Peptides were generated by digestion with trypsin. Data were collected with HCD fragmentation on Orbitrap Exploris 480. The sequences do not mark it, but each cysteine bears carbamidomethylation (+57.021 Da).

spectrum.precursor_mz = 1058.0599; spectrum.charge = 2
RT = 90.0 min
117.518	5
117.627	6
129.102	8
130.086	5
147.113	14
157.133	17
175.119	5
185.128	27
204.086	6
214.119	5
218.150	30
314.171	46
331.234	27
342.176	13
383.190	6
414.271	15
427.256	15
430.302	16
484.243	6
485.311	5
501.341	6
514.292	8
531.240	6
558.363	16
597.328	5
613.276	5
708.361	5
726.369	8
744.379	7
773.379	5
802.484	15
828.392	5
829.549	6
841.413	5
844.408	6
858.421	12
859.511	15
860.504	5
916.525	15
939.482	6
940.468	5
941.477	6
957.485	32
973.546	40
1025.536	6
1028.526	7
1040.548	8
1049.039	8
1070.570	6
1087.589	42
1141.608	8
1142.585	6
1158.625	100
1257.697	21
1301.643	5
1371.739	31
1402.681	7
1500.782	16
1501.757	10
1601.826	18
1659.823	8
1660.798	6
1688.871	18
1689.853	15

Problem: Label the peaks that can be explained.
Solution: 147.113 [y1 +K] | 218.150 [y2 +A] | 331.234 [y3 +I] | 430.302 [y4 +V] | 501.341 [y5 +A] | 558.363 [y6 +G] | 802.484 [y8 +PF] | 859.511 [y9 +G] | 916.525 [y10 +G] | 973.546 [y11 +G] | 1087.589 [y12 +N] | 1158.625 [y13 +A] | 1257.697 [y14 +V] | 1371.739 [y15 +N] | 1500.782 [y16 +E] | 1601.826 [y17 +T] | 1688.871 [y18 +S] | 185.128 [b2 +AI] | 314.171 [b3 +E] | 427.256 [b4 +L] | 514.292 [b5 +S] | 744.379 [b7 +TE] | 858.421 [b8 +N] | 957.485 [b9 +V] | 1028.526 [b10 +A] | 129.102 [y1-H2O] | 130.086 [y1-NH3] | 1070.570 [y12-NH3] | 1141.608 [y13-NH3] | 597.328 [b6-H2O] | 726.369 [b7-H2O] | 939.482 [b9-H2O] | 940.468 [b9-NH3] | 157.133 [a2] | 214.119 [int(NV)] | 342.176 [int(VANG)] | 941.477 [b9-NH3 13C]

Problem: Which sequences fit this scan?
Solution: AIELSTENVANGGGPFGAVIAK (firm)

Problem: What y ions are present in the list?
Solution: y1, y2, y3, y4, y5, y6, y8, y9, y10, y11, y12, y13, y14, y15, y16, y17 and y18.

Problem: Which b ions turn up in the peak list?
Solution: b2, b3, b4, b5, b7, b8, b9 and b10.

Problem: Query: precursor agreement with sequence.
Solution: Compared with the calculated m/z (1058.0577), the error amounts to +2.1 ppm.